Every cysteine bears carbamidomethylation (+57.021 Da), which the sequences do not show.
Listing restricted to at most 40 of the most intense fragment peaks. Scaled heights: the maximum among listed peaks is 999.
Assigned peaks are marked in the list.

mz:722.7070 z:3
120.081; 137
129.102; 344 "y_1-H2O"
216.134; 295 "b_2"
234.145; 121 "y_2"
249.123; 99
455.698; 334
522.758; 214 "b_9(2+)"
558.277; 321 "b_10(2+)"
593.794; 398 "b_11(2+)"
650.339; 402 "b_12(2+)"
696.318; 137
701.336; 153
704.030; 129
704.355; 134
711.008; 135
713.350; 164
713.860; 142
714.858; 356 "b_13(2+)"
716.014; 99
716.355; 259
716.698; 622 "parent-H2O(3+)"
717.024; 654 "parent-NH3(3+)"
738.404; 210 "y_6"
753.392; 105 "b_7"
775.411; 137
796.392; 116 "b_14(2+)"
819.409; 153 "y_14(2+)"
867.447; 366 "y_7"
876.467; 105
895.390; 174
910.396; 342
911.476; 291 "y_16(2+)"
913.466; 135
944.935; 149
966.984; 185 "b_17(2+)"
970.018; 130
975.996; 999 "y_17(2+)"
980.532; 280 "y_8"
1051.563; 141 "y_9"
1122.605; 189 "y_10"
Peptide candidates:
  SKEALSHYQAALEYVEISK: 99%
Modified residues: none
Formula: C97H152N24O32
Monoisotopic mass: 2165.1004 Da
Error: -0.6 ppm
Observed mass: 2165.099 Da
Order not fixed by the main ion series: S1-K2, A4-L5, S6-H7, Y8-Q9, V15-I17, S18-K19

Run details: Recorded for this sample: run type: standard. Fragmented using HCD. The sample consists of synthetic peptides.